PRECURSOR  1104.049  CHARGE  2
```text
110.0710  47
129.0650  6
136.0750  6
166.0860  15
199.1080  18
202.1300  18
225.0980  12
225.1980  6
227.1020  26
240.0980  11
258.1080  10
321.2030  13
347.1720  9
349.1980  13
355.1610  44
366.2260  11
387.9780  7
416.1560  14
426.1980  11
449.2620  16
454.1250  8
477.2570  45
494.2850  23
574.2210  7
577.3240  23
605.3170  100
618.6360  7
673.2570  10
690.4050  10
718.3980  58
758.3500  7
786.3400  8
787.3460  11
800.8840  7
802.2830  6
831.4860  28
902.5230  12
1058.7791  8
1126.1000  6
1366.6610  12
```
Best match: [iTRAQ4plex]-GFQQILAGEYDHLPEQAF (confident)
Molecular formula: C99[13C]3H147N24[15N]O30
Calculated monoisotopic mass: 2206.0817 Da
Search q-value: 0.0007
Protein match: ATP synthase F(1) complex catalytic subunit beta, mitochondrial (Atp5f1b, P56480)
Residues: 490-507
Measured neutral mass: 2206.083 Da
Cleavage: one end was not made by the enzyme
What each peak is: {"y1+": 166.0860, "b1+": 202.1300, "b2+": 349.1980, "b3+": 477.2570, "b4+": 605.3170, "b5+": 718.3980, "b6+": 831.4860, "b7+": 902.5230, "b11+": 1366.6610, "y3-H2O+": 347.1720, "a2+": 321.2030, "a3+": 449.2620, "a4+": 577.3240, "a5+": 690.4050, "int AG": 129.0650, "int PE-CO": 199.1080, "int PE": 227.1020, "int EQ-H2O": 240.0980, "int EQ": 258.1080, "int PEQ": 355.1610, "int YDH": 416.1560, "int PEQA": 426.1980, "Imm-H": 110.0710, "Imm-Y": 136.0750}

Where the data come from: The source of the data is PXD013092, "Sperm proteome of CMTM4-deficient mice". The sample derives from Mus musculus. The sample: material: sperm; itraq mix: Cmtm4 knockout and wild type. The sample was digested using trypsin. The experiment used Q Exactive as its mass spectrometer.